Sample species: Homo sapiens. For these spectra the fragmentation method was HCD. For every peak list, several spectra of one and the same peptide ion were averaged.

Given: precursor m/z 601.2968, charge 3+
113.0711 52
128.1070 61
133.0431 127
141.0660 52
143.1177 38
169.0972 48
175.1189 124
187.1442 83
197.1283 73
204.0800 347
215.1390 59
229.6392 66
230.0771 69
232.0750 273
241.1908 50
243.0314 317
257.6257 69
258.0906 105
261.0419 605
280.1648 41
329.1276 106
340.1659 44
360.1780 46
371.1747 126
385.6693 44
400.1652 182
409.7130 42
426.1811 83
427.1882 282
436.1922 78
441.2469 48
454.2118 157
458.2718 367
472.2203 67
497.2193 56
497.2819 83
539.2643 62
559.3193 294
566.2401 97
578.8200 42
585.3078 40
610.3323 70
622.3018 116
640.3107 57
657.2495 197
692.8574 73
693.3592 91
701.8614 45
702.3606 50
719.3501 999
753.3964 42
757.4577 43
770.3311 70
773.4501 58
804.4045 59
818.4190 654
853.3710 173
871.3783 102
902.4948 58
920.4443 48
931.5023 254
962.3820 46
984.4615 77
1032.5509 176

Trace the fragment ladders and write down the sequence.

A neutral mass of 1800.869 Da follows from the precursor at m/z 601.2968 with charge 3+.

The y ladder begins at 19.018 (water plus a proton) and is read from the C-terminus:
y1 175.1189: +156.1011 = R
y 458.2718: +283.1529 = an open gap
y 559.3193: +101.0475 = T
y 719.3501: +160.0308 = a mass that would fit C + G
y 818.4190: +99.0689 = V
y 931.5023: +113.0833 = L/I
y 1032.5509: +101.0486 = T
Gap between the last y ion and the whole peptide (MH+): 769.32 = an open gap

b-ion series, N-terminus onward, starting at 1.007 (a proton):
b2 232.0750: +231.0677 = a mass that would fit C + Q
b3 329.1276: +97.0526 = P
b4 400.1652: +71.0376 = A
b5 497.2193: +97.0541 = P
b 657.2495: +160.0302 = a mass that would fit C + G
b 770.3311: +113.0816 = L/I
b 871.3783: +101.0472 = T
b 984.4615: +113.0832 = L/I

From these steps alone: [gap 231.0677]PAP[gap 160.0302]LTLV[gap 160.0308]T[gap 283.1529]R. Each L may be isoleucine.

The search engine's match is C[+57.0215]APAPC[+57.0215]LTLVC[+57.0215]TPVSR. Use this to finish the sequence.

C[+57.0215]A weighs 231.068, for the gap of 231.0677.
C[+57.0215] weighs 160.031, for the gap of 160.0302.
C[+57.0215] weighs 160.031, for the gap of 160.0308.
PVS weighs 283.153, for the gap of 283.1529.
Total: 1800.868 Da calculated, 1800.869 Da from the precursor.

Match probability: 0.99
Fragment assignments:
m/z 133.0431: a1
m/z 169.0972: int(AP)
m/z 175.1189: y1
m/z 187.1442: int(LT-CO)
m/z 197.1283: int(PV)
m/z 204.0800: a2
m/z 215.1390: int(LT)
m/z 229.6392: y4²⁺
m/z 232.0750: b2
m/z 258.0906: int(PC[+57.0215])
m/z 280.1648: y5²⁺
m/z 329.1276: b3
m/z 360.1780: y6²⁺
m/z 371.1747: int(PC[+57.0215]L)
m/z 400.1652: b4
m/z 409.7130: y7²⁺
m/z 426.1811: int(PAPC[+57.0215])
m/z 441.2469: y4-NH3
m/z 458.2718: y4
m/z 472.2203: int(PC[+57.0215]LT)
m/z 497.2193: b5
m/z 539.2643: int(PAPC[+57.0215]L)
m/z 559.3193: y5
m/z 585.3078: int(PC[+57.0215]LTL)
m/z 640.3107: int(PAPC[+57.0215]LT)
m/z 657.2495: b6
m/z 692.8574: y12-H2O²⁺
m/z 693.3592: y12-H2O²⁺+i
m/z 701.8614: y12²⁺
m/z 702.3606: y12²⁺+i
m/z 719.3501: y6
m/z 770.3311: b7
m/z 818.4190: y7
m/z 853.3710: b8-H2O
m/z 871.3783: b8
m/z 931.5023: y8
m/z 984.4615: b9
m/z 1032.5509: y9